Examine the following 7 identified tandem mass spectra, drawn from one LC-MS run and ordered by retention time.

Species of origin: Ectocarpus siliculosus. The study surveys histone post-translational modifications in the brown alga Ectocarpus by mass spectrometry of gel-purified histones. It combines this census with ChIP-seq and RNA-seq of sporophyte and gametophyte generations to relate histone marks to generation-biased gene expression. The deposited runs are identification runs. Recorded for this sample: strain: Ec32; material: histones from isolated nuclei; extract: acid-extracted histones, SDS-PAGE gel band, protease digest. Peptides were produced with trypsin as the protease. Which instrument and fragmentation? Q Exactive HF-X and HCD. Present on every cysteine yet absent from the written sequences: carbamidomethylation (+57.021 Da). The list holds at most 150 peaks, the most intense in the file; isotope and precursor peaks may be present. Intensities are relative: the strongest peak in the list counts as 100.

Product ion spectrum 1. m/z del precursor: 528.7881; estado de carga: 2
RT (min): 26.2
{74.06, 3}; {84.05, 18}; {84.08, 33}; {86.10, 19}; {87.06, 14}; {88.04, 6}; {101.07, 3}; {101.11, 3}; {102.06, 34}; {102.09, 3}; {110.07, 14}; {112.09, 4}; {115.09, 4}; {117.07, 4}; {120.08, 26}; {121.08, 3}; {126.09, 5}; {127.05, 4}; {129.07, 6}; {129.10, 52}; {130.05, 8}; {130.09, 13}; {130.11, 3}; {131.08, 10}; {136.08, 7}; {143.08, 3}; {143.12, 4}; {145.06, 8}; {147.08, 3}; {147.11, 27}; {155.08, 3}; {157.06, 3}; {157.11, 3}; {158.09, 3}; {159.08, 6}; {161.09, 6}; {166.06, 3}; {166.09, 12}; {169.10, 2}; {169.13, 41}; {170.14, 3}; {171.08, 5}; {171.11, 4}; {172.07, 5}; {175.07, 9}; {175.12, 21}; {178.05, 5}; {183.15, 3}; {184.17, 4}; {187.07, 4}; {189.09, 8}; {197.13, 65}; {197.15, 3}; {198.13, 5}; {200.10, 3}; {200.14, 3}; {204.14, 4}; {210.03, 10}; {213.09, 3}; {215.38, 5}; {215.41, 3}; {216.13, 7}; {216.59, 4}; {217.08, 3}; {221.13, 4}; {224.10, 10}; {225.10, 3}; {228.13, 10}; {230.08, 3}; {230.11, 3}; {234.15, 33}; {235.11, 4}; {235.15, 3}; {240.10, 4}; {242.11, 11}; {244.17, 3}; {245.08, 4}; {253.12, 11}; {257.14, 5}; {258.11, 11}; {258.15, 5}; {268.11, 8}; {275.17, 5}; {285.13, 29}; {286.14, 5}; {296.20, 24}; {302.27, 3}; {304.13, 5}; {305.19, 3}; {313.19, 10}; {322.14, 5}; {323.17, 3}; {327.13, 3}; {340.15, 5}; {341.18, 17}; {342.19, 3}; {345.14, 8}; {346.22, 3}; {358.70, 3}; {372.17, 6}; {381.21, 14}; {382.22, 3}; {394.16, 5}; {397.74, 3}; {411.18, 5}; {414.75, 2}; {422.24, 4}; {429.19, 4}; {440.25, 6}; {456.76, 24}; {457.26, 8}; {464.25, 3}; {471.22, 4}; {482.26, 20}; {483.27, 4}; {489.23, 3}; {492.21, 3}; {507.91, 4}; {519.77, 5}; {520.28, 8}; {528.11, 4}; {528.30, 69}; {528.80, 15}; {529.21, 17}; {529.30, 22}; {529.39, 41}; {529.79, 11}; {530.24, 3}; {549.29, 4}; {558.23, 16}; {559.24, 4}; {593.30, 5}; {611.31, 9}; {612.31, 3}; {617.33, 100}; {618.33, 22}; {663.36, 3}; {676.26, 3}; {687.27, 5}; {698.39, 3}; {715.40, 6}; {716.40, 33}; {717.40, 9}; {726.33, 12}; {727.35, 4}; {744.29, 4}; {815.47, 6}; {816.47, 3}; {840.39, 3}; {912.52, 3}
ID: GSPVVPGSTQK (confidence 0.99)
Annotation: 74.06 T immonium, 84.05 Q-NH3 immonium, 84.08 K-NH3 immonium, 101.07 Q immonium, 101.11 K immonium, 117.07 a2, 127.05 b2-H2O, 129.10 y1-H2O, 130.09 y1-NH3, 130.11 y1-H2O+i, 145.06 b2, 147.11 y1, 224.10 b3-H2O, 242.11 b3, 275.17 y2, 296.20 internal PVV, 313.19 a4, 323.17 b4-H2O, 341.18 b4, 342.19 b4+i, 358.70 y7^2, 422.24 b5-H2O, 440.25 b5, 456.76 y9^2, 457.26 y9^2+i, 471.22 internal PGSTQ, 520.28 y5, 617.33 y6, 618.33 y6+i, 698.39 y7-H2O, 716.40 y7, 717.40 y7+i, 815.47 y8, 816.47 y8+i, 912.52 y9
Probable second peptide in the scan: FHSGEEGNDETFSK [z=3] - 234.15 y2, 285.13 b2, 372.17 b3, 381.21 y3, 429.19 b4, 482.26 y4, 558.23 b5, 611.31 y5, 687.27 b6, 726.33 y6, 744.29 b7

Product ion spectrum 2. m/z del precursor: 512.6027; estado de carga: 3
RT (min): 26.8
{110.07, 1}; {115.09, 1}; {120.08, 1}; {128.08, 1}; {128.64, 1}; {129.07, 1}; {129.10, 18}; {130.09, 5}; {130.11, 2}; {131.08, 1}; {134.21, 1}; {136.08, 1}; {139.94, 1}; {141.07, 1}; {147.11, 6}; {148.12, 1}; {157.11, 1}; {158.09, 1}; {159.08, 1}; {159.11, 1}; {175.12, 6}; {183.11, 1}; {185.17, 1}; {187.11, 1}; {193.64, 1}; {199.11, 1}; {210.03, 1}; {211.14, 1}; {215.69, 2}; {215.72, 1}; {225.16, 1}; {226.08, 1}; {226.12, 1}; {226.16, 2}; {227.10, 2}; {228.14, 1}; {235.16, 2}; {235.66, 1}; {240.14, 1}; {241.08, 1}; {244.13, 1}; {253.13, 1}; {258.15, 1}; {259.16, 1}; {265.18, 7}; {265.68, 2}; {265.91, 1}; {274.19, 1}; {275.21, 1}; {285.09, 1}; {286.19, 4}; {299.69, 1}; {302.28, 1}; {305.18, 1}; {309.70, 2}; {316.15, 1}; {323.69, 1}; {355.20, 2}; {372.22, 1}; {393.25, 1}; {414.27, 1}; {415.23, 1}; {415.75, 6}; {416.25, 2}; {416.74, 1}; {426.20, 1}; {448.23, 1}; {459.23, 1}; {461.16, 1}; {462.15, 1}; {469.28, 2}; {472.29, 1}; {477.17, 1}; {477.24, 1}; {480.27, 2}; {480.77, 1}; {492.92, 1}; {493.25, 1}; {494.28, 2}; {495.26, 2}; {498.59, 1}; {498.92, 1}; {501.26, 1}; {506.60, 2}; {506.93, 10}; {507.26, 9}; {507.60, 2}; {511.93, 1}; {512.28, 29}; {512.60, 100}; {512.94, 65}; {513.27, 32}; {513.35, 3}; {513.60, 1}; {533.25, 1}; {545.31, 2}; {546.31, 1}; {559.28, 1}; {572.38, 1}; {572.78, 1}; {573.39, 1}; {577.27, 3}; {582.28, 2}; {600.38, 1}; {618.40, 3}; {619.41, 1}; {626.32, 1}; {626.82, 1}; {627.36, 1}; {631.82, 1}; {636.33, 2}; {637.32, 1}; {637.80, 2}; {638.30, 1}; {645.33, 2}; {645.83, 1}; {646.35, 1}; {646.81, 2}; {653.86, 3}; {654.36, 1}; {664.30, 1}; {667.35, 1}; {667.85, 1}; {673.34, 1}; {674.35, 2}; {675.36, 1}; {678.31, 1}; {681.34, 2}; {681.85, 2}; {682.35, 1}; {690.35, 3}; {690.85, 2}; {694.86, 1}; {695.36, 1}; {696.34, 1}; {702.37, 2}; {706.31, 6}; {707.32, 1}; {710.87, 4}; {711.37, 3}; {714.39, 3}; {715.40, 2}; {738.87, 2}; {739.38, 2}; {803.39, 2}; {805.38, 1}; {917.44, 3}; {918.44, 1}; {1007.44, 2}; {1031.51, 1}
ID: RQYEEVSDRVVR (confidence 0.99)
Annotation: 136.08 Y immonium, 157.11 y1-H2O, 158.09 y1-NH3, 175.12 y1, 265.18 y4^2, 265.68 y4^2+i, 274.19 y2, 316.15 internal EVS, 415.75 y7^2, 416.25 y7^2+i, 448.23 b3, 480.27 y8^2, 480.77 y8^2+i, 506.60 prec-H2O^3, 506.93 prec-NH3^3, 507.26 prec-NH3^3+i, 507.60 prec-NH3^3+2i, 512.60 prec^3, 512.94 prec^3+i, 513.27 prec^3+2i, 513.60 prec^3+3i, 577.27 b4, 582.28 b9^2, 626.32 y10^2, 626.82 y10^2+i, 627.36 y5-NH3, 631.82 b10^2, 681.34 b11^2, 681.85 b11^2+i, 682.35 b11^2+2i, 690.35 y11^2, 690.85 y11^2+i, 706.31 b5, 707.32 b5+i, 714.39 y6-NH3, 715.40 y6-NH3+i, 805.38 b6, 1007.44 b8

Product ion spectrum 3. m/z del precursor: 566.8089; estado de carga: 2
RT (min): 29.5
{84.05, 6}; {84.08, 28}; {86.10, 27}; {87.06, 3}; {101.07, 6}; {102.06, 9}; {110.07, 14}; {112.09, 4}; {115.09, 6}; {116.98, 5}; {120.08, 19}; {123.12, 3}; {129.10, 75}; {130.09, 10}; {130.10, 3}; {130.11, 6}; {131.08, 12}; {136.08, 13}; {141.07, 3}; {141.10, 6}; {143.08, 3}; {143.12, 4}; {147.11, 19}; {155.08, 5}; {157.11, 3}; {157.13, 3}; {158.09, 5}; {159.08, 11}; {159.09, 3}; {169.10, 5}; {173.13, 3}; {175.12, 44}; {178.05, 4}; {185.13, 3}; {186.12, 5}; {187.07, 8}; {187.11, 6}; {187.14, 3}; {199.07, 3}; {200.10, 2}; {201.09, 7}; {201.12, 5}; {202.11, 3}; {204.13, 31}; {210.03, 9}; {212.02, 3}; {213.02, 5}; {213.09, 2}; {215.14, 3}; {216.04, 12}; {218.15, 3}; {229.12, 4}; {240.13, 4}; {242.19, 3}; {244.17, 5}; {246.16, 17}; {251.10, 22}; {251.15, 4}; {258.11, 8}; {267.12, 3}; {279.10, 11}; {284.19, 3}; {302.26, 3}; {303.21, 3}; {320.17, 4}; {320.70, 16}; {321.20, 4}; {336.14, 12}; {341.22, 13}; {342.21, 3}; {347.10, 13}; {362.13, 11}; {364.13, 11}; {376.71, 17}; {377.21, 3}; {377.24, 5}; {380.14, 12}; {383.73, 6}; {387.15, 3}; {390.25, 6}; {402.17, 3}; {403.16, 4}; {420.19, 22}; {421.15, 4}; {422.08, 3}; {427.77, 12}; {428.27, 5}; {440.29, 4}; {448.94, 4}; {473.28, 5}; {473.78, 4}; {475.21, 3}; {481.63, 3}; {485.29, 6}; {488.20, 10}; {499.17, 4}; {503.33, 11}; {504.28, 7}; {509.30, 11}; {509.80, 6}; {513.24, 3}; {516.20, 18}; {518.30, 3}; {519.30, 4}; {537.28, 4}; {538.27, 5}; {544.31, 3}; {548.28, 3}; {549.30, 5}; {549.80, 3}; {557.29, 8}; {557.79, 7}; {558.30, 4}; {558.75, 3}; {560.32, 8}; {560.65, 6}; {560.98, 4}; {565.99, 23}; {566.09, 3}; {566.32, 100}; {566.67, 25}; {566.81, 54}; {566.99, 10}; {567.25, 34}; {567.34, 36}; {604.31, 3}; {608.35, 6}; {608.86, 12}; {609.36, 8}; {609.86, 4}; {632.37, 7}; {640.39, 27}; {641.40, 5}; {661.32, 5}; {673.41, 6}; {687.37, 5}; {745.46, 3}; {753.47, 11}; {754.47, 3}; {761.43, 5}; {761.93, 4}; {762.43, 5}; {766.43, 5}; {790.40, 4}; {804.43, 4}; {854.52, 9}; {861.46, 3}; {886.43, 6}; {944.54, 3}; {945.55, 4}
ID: DYTIHLSKR (confidence 0.99)
Annotation: 84.08 K-NH3 immonium, 86.10 L/I immonium, 110.07 H immonium, 112.09 R-NH3 immonium, 136.08 Y immonium, 157.11 y1-H2O, 158.09 y1-NH3, 175.12 y1, 251.10 a2, 279.10 b2, 303.21 y2, 320.70 y5^2, 321.20 y5^2+i, 362.13 b3-H2O, 377.24 y6^2, 380.14 b3, 390.25 y3, 427.77 y7^2, 428.27 y7^2+i, 475.21 b4-H2O, 503.33 y4, 509.30 y8^2, 509.80 y8^2+i, 566.81 prec^2, 640.39 y5, 641.40 y5+i, 753.47 y6, 854.52 y7

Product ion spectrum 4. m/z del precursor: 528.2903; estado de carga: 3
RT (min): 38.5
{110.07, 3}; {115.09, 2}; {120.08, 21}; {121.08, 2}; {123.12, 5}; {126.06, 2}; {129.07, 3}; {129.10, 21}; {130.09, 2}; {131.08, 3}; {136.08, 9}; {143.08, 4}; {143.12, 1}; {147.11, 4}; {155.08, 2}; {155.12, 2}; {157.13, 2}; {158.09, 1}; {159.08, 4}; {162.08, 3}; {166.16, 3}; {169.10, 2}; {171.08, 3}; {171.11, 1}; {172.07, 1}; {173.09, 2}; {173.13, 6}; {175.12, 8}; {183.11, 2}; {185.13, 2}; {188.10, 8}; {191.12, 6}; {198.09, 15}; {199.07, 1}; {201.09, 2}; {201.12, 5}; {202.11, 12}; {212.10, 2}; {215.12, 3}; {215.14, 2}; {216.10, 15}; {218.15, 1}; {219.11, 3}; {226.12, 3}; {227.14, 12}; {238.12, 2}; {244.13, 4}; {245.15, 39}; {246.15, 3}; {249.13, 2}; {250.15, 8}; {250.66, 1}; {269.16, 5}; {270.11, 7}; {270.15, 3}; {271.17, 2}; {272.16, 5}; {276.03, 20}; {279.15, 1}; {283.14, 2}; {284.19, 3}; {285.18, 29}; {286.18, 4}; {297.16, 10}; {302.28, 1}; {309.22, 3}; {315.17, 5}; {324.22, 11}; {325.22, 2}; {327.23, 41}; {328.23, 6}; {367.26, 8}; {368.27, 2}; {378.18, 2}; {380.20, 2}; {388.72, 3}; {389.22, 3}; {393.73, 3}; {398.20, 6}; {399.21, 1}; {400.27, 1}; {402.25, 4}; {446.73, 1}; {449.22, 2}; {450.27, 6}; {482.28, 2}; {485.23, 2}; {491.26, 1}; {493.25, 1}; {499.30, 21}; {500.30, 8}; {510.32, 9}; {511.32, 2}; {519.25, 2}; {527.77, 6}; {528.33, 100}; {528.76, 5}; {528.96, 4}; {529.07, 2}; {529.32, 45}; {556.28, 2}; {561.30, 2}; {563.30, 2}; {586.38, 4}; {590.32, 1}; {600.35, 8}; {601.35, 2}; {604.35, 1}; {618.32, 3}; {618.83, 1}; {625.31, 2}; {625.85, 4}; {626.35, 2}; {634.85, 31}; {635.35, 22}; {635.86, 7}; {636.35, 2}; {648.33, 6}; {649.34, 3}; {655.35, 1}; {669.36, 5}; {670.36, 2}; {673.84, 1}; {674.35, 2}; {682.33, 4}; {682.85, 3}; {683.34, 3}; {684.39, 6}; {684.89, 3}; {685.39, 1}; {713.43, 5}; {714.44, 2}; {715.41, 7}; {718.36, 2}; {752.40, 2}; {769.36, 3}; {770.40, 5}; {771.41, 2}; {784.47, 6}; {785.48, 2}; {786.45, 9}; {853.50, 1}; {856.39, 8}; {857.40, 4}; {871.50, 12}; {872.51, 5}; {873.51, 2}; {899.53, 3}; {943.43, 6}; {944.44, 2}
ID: NTVPGDKSALTPGGIR (confidence 0.99)
Annotation: 158.09 y1-NH3, 175.12 y1, 188.10 a2, 198.09 b2-H2O, 199.07 b2-NH3, 212.10 internal PGG, 216.10 b2, 250.15 y5^2, 250.66 y5^2+i, 270.11 internal PGD, 272.16 internal SAL, 297.16 b3-H2O, 315.17 b3, 398.20 internal PGDK, 399.21 internal PGDK+i, 402.25 y4, 482.28 y5-NH3, 499.30 y5, 500.30 y5+i, 600.35 y6, 601.35 y6+i, 625.85 y13-H2O^2, 626.35 y13-H2O^2+i, 634.85 y13^2, 635.35 y13^2+i, 635.86 y13^2+2i, 648.33 b14^2, 684.39 y14^2, 684.89 y14^2+i, 685.39 y14^2+2i, 713.43 y7, 714.44 y7+i, 784.47 y8, 785.48 y8+i, 853.50 y9-H2O, 871.50 y9, 872.51 y9+i, 873.51 y9+2i
Probable second peptide in the scan: LSSSGTYWR [z=2] - 201.12 b2, 625.31 y4, 682.33 y5, 769.36 y6, 856.39 y7, 943.43 y8

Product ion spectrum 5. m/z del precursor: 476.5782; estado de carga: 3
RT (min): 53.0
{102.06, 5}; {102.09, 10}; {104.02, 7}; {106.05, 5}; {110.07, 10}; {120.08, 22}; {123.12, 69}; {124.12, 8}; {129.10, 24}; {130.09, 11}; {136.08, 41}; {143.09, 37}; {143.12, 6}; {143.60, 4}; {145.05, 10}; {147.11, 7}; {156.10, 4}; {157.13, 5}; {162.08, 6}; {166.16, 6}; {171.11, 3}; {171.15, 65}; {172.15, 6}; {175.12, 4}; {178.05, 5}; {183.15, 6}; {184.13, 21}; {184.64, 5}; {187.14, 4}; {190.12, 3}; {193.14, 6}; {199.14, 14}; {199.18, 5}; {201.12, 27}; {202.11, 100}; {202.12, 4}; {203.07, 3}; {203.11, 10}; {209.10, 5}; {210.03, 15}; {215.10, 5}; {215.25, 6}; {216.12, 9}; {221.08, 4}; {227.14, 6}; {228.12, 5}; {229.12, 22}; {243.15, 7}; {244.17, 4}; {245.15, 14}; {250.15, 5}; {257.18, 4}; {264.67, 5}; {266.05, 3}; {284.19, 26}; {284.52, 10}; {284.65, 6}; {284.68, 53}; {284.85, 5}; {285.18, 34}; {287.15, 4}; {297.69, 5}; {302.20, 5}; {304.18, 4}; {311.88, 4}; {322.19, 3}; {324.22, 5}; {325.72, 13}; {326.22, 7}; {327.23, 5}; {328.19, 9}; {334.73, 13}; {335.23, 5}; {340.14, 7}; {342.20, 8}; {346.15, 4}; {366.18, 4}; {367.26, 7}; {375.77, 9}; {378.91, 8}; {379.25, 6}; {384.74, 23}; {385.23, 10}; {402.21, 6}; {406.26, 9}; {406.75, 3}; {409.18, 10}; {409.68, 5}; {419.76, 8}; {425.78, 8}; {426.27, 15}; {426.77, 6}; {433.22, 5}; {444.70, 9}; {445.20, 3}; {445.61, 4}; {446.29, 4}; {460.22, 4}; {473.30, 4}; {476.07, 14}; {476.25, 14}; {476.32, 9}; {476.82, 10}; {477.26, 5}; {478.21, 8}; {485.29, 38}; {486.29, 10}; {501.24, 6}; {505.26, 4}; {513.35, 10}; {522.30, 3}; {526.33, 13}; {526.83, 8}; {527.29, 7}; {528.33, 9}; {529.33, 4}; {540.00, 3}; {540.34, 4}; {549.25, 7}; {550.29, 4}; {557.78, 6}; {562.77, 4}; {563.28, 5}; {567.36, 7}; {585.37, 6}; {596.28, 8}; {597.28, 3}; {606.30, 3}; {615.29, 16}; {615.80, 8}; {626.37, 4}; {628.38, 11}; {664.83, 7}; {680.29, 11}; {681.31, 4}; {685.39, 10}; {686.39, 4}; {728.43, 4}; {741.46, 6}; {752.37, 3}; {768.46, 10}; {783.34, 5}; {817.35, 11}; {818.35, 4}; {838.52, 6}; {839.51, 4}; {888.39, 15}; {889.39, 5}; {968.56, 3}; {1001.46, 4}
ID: VVDLIAHMAKEDS (confidence 0.99)
Annotation: 102.06 E immonium, 106.05 y1, 110.07 H immonium, 171.15 a2, 172.15 a2+i, 199.14 b2, 203.07 y2-H2O, 221.08 y2, 409.18 y7^2, 409.68 y7^2+i, 444.70 y8^2, 445.20 y8^2+i, 478.21 y4, 501.24 y9^2, 540.34 b5, 549.25 y5, 557.78 y10^2, 615.29 y11^2, 615.80 y11^2+i, 664.83 y12^2, 680.29 y6, 817.35 y7, 818.35 y7+i, 888.39 y8, 889.39 y8+i, 1001.46 y9
Probable second peptide in the scan: FREYYEDM[+15.9949]KYVPLDLRPK [z=5] - 147.11 y1, 244.17 y2, 304.18 b2, 433.22 b3, 513.35 y4, 596.28 b4, 628.38 y5, 741.46 y6, 838.52 y7

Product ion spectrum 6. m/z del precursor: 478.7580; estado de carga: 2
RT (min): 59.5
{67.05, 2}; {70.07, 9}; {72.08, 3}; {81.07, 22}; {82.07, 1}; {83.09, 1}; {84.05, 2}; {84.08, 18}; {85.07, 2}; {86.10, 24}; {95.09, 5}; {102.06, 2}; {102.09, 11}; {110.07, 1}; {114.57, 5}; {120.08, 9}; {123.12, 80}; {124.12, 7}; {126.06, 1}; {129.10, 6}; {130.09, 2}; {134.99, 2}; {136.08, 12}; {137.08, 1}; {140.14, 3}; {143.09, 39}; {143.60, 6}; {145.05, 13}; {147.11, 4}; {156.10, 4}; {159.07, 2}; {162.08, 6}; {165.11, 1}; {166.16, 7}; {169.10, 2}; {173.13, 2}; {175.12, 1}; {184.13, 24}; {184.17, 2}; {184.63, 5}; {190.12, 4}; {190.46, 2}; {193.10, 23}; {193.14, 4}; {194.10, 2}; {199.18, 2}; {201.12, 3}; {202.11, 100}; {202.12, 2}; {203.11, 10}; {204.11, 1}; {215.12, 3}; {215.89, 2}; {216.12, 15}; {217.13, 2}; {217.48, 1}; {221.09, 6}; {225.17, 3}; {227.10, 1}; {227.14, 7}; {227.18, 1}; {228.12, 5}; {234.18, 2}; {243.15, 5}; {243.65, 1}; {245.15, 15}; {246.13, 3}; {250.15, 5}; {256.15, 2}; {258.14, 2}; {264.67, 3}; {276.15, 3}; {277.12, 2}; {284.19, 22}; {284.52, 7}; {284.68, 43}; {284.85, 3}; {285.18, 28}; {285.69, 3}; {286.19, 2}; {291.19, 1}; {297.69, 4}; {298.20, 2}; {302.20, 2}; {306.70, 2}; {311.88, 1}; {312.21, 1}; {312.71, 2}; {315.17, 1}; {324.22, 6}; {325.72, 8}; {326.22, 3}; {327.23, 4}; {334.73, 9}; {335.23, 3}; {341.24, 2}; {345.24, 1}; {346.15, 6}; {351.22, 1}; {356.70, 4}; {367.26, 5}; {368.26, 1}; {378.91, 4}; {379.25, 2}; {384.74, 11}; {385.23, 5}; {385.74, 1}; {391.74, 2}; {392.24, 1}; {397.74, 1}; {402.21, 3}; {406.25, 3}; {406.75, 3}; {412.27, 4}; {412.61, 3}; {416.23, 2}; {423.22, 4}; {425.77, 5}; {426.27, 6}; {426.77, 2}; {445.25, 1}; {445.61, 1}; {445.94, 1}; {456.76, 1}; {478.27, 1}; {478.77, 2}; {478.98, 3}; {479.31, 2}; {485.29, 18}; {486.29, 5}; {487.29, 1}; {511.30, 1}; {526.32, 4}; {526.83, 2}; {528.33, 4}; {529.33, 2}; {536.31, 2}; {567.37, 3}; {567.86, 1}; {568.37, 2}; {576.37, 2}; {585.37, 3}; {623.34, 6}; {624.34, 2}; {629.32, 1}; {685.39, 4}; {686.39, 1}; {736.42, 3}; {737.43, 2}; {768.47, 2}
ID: GYISIFEK (confidence 0.90)
Annotation: 84.05 E-H2O immonium, 84.08 K-NH3 immonium, 86.10 L/I immonium, 102.06 E immonium, 120.08 F immonium, 129.10 y1-H2O, 130.09 y1-NH3, 136.08 Y immonium, 137.08 Y immonium+i, 147.11 y1, 193.10 a2, 194.10 a2+i, 221.09 b2, 258.14 y2-H2O, 276.15 y2, 423.22 y3, 536.31 y4, 623.34 y5, 624.34 y5+i, 736.42 y6, 737.43 y6+i

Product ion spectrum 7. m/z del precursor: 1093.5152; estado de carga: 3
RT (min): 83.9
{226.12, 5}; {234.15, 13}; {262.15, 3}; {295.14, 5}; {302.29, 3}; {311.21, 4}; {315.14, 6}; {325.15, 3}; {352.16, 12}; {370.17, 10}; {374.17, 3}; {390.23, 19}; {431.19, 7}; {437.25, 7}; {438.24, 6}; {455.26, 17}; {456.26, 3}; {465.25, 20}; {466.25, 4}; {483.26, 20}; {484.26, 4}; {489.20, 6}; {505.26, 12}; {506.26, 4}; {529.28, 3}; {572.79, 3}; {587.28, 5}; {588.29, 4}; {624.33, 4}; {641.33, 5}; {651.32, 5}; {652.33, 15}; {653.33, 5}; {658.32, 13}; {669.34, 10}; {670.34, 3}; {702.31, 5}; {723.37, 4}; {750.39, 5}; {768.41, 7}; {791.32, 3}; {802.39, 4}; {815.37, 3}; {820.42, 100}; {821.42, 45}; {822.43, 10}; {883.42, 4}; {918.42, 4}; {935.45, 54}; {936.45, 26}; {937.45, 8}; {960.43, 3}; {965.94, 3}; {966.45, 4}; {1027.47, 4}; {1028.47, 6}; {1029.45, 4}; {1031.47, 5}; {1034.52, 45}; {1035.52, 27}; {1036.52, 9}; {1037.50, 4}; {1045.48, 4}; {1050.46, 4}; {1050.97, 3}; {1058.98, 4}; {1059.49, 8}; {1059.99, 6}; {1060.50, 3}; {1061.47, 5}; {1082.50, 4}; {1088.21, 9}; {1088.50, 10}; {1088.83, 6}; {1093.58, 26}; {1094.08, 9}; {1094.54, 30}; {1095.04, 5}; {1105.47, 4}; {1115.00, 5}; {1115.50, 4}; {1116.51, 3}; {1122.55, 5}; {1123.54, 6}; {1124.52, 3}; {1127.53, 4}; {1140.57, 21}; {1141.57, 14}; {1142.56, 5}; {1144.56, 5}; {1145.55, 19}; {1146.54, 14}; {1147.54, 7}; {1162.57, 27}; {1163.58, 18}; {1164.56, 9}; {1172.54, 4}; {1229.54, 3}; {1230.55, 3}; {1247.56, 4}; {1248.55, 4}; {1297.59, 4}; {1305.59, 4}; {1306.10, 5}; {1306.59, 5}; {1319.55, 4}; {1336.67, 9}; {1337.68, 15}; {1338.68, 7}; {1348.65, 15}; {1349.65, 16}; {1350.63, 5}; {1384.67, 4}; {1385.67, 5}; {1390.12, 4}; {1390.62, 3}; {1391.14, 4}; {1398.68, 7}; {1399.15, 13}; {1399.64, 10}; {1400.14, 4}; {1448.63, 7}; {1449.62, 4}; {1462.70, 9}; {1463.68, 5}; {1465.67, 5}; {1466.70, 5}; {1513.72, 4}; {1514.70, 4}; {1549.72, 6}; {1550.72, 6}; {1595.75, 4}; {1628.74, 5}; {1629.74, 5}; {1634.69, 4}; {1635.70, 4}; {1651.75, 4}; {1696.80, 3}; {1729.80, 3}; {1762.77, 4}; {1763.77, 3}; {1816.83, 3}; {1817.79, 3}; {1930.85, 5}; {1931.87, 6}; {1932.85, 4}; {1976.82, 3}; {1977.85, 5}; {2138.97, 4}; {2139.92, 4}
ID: GSGPAIWVDKEPFEDTSNWQVDPAFDGVSK (confidence 0.99)
Annotation: 226.12 internal GPA, 234.15 y2, 315.14 internal WQ, 352.16 b5-H2O, 370.17 b5, 374.17 internal EPF, 390.23 y4, 431.19 internal DPAF, 455.26 a6, 456.26 a6+i, 465.25 b6-H2O, 466.25 b6-H2O+i, 483.26 b6, 484.26 b6+i, 489.20 internal PFED, 505.26 y5, 506.26 y5+i, 529.28 internal WVDK, 572.79 y11-H2O^2, 587.28 internal PAFDGV, 651.32 b7-H2O, 652.33 y6, 653.33 y6+i, 669.34 b7, 670.34 b7+i, 723.37 y7, 750.39 b8-H2O, 768.41 b8, 802.39 y8-H2O, 820.42 y8, 821.42 y8+i, 822.43 y8+2i, 883.42 b9, 918.42 y9-NH3, 935.45 y9, 936.45 y9+i, 937.45 y9+2i, 965.94 b18^2, 1034.52 y10, 1035.52 y10+i, 1036.52 y10+2i, 1050.46 b19-NH3^2, 1050.97 b19-NH3^2+i, 1058.98 b19^2, 1059.49 b19^2+i, 1059.99 b19^2+2i, 1061.47 y19-NH3^2, 1122.55 b11-H2O, 1123.54 b11-NH3, 1140.57 b11, 1141.57 b11+i, 1144.56 y11-H2O, 1145.55 y11-NH3, 1146.54 y11-NH3+i, 1147.54 y11-NH3+2i, 1162.57 y11, 1163.58 y11+i, 1172.54 b21^2, 1247.56 y22-NH3^2, 1305.59 y23^2, 1306.10 y23^2+i, 1348.65 y12, 1349.65 y12+i, 1384.67 b13, 1385.67 b13+i, 1390.12 y24-NH3^2, 1390.62 y24-NH3^2+i, 1462.70 y13, 1513.72 b14, 1514.70 b28-NH3^2, 1549.72 y14, 1550.72 y14+i, 1628.74 b15, 1629.74 b15+i, 1729.80 b16, 1816.83 b17, 1930.85 b18, 1931.87 b18+i, 2138.97 y19